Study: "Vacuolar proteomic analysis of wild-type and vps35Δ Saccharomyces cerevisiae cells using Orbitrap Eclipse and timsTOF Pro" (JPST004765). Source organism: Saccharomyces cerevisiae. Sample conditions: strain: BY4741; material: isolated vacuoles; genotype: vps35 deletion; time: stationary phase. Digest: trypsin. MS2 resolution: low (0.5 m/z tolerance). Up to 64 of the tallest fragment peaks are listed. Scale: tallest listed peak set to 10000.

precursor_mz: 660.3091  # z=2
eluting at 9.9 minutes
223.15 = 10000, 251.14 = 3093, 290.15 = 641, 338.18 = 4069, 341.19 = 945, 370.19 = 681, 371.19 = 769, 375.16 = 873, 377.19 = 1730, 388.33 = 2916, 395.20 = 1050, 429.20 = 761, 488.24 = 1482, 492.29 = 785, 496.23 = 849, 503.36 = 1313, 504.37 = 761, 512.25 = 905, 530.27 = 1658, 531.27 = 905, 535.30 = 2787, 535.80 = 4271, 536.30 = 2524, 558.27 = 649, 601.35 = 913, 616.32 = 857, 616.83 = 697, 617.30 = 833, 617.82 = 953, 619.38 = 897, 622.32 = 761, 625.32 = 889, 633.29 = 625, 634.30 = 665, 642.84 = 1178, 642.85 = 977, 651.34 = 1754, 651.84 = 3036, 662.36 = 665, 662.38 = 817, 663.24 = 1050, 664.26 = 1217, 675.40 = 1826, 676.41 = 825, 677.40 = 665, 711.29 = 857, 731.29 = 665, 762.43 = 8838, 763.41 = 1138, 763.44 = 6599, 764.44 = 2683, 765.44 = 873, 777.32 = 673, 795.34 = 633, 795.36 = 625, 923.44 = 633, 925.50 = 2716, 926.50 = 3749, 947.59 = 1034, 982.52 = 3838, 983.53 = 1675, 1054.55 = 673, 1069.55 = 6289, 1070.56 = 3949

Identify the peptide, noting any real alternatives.
SYSGYSGDDIKK - confident

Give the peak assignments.
a2 at 223.15, b2 at 251.14, b3 at 338.18, b4-H2O at 377.19, y3 at 388.33, b4 at 395.20, y4 at 503.36, a5 at 530.27, y10^2+ at 535.30, b5 at 558.27, y5-NH3 at 601.35, y11^2+ at 616.83, precursor-H2O^2+ at 651.34, y6 at 675.40, y6 iso1 at 676.41, y7 at 762.43, y7 iso1 at 763.41, y8 at 925.50, y9 at 982.52, y9 iso1 at 983.53, y10 at 1069.55, y10 iso1 at 1070.56

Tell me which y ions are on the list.
y3, y4, y6, y7, y8, y9, y10 and y11.

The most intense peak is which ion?
m/z 223.15, ion a2, the first 2 residues (SY), charge 1+, minus CO.